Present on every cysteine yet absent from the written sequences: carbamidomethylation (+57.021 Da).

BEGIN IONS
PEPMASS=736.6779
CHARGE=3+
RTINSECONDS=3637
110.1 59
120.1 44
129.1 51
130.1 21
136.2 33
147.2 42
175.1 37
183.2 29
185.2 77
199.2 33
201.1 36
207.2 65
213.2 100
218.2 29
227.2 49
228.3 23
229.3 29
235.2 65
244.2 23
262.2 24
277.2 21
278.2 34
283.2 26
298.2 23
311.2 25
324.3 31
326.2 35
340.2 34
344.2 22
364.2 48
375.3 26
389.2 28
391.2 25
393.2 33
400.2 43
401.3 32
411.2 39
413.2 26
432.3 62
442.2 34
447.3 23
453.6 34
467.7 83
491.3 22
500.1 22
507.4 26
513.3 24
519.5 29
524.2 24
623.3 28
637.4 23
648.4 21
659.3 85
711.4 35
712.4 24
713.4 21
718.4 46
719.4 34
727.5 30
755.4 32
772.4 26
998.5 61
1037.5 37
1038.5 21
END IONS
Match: LVMHMHNAFEPELPDNDAK, probability 0.99
PTMs: none
Elemental formula: C96H146N26O30S2
Matched intensity: 35%
Bond coverage: 11 of 18
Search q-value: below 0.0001
Stretches of unproven order: L1-V2, H4-H6, F9-E10, P11-E12, P14-D15, N16-D17
Interpreted peaks: Imm-H (110.1), Imm-F (120.1), y1-H2O (129.1), y1 (147.2), a2 (185.2), b2 (213.2), y2 (218.2), b3 (344.2), b6++ (375.3), b7++ (432.3), y4 (447.3), b8++ (467.7), y9++ (500.1), y6 (659.3), y7 (772.4), y9 or y17++ (998.5)

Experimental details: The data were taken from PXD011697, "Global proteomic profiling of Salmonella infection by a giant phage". The analysed material came from Salmonella phage SPN3US. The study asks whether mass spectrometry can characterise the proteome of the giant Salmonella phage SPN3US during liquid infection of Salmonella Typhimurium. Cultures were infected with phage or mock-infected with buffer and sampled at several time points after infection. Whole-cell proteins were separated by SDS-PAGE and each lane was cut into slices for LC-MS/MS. Sample details: material: cells; medium: M9CA medium with glucose. Protein cleavage by trypsin. The measurements were made on Orbitrap Fusion Lumos. Fragments were measured at unit resolution, so match them within 0.5 m/z.